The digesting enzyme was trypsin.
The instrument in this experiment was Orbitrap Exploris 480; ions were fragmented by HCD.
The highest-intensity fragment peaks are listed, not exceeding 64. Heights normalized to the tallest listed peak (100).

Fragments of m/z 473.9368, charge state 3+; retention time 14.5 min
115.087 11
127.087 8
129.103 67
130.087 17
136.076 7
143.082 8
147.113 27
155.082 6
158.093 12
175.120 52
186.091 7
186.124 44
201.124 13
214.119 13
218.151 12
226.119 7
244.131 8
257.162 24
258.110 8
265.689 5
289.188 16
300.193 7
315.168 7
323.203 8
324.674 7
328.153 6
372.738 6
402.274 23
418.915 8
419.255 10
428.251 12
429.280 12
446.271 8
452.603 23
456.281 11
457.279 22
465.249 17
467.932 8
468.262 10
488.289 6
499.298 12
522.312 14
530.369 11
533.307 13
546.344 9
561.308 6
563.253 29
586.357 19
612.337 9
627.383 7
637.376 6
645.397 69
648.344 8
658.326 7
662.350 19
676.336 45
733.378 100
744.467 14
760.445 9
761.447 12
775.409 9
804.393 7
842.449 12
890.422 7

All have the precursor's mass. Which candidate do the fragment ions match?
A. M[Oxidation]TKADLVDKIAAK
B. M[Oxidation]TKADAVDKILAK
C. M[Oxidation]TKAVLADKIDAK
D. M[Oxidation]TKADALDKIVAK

Answer A: M[Oxidation]TKADLVDKIAAK.

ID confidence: 99%
Ions assigned:
| m/z | ion |
|---|---|
| 147.113 | y1 |
| 218.151 | y2 |
| 289.188 | y3 |
| 402.274 | y4 |
| 530.369 | y5 |
| 265.689 | y5²⁺ |
| 645.397 | y6 |
| 323.203 | y6²⁺ |
| 744.467 | y7 |
| 372.738 | y7²⁺ |
| 429.280 | y8²⁺ |
| 522.312 | y10²⁺ |
| 586.357 | y11²⁺ |
| 563.253 | b5 |
| 676.336 | b6 |
| 775.409 | b7 |
| 890.422 | b8 |
| 129.103 | y1-H2O |
| 130.087 | y1-NH3 |
| 201.124 | y2-NH3 |
| 627.383 | y6-H2O |
| 612.337 | b6-CH4SO |
| 658.326 | b6-H2O |
| 648.344 | a6 |
| 452.603 | precursor-CH4SO³⁺ |
| 467.932 | precursor-H2O³⁺ |
| 468.262 | precursor-NH3³⁺ |
| 315.168 | int KAD |
| 428.251 | int KADL |
| 456.281 | int LVDK |